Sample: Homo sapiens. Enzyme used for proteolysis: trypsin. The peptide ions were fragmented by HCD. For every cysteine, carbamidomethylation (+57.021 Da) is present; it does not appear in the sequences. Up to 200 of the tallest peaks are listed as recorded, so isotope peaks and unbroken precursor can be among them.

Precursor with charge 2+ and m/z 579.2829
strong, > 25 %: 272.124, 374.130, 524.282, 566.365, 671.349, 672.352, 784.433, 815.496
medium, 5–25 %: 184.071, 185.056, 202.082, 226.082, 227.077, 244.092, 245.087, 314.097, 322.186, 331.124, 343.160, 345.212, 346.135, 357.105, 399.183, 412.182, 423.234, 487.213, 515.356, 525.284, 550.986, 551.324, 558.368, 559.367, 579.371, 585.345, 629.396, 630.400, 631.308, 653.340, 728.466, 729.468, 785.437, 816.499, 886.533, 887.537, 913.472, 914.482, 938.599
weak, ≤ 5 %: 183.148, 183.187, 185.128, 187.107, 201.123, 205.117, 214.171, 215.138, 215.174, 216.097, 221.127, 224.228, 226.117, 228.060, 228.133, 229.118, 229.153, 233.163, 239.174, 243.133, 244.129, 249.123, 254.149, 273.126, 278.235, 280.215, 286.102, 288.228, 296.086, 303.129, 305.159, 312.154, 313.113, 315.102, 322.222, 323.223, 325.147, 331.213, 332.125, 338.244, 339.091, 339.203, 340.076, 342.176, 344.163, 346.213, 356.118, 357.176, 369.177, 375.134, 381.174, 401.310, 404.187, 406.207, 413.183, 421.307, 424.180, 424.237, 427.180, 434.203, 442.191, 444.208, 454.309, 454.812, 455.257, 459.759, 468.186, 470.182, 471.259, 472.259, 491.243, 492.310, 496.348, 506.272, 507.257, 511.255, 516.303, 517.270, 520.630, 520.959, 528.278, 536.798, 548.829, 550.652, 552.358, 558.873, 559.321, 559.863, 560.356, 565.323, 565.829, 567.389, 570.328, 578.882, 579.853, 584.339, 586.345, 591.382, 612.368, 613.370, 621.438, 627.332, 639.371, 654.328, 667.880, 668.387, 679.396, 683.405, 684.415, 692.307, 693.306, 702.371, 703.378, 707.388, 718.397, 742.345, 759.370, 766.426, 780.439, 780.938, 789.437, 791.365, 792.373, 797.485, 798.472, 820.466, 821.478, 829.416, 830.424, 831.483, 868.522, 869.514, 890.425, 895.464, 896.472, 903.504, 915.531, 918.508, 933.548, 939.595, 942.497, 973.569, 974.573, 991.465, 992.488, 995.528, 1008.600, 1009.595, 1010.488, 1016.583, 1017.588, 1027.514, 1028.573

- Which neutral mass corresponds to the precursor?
  Neutral mass: 1156.551 Da; formula: (m/z − 1.00728) × 2.

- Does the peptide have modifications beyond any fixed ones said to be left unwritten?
  Affirmative: carbamylation on the N-terminus.

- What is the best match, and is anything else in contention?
  [Carbamyl]-SNELFTTFR [0.99]

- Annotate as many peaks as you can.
  671.349 [y5], 784.433 [y6], 524.282 [y4], 374.130 [b3], 672.352 [y5 13C], 785.437 [y6 13C], 227.077 [b2-H2O], 913.472 [y7], 244.092 [int. NE], 423.234 [y3], 245.087 [b2], 525.284 [y4 13C], 322.186 [y2], 914.482 [y7 13C], 346.135 [a3], 226.082 [int. NE-H2O], 357.105 [b3-NH3], 653.340 [y5-H2O], 487.213 [b4], 357.176 [int. NEL], 1027.514 [y8], 654.328 [y5-NH3], 216.097 [int. NE-CO], 895.464 [y7-H2O], 375.134 [b3 13C], 305.159 [y2-NH3], 243.133 [int. EL], 896.472 [y7-H2O 13C], 424.237 [y3 13C], 406.207 [y3-NH3], 215.138 [int. EL-CO], 507.257 [y4-NH3], 766.426 [y6-H2O], 356.118 [b3-H2O], 249.123 [int. FT], 221.127 [int. FT-CO], 228.060 [b2-NH3], 470.182 [b4-NH3], 506.272 [y4-H2O], 1010.488 [y8-NH3]